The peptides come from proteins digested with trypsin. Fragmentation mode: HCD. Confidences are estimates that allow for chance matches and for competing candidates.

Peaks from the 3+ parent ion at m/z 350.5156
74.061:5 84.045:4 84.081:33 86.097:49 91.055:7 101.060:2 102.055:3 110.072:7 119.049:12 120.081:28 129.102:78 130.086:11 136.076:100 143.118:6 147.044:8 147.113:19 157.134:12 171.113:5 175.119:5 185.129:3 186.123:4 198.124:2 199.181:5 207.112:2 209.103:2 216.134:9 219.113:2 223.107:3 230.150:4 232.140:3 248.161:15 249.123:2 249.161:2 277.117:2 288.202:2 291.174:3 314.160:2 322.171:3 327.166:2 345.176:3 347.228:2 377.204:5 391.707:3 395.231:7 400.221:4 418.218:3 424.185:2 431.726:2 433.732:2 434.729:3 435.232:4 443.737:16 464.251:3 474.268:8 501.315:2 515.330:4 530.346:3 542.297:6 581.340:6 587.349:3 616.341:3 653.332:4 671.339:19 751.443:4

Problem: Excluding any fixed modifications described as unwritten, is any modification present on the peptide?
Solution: No reportable modification.

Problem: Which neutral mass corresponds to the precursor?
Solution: 1048.525 Da, where the mass equals 3 times (m/z − 1.00728).

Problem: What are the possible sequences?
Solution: YSKEFFTK (confidence 99%)

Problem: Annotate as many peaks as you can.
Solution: 147.11 (y1), 74.06 (y1²⁺), 248.16 (y2), 395.23 (y3), 542.30 (y4), 671.34 (y5), 400.22 (y6²⁺), 443.74 (y7²⁺), 129.10 (y1-H2O), 130.09 (y1-NH3), 230.15 (y2-H2O), 653.33 (y5-H2O), 327.17 (y5-H2O²⁺), 391.71 (y6-NH3²⁺), 434.73 (y7-H2O²⁺), 223.11 (a2), 198.12 (int(SK-H2O)), 216.13 (int(SK)), 249.12 (int(FT)), 277.12 (int(EF)), 345.18 (int(SKE)), 424.19 (int(EFF)), 84.05 (imm E-H2O), 84.08 (imm K-NH3), 102.06 (imm E), 120.08 (imm F), 136.08 (imm Y), 435.23 (y7-H2O²⁺+i)

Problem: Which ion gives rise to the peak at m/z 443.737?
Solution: At m/z 443.737: y7²⁺, corresponding to the last 7 residues (SKEFFTK), charge 2+.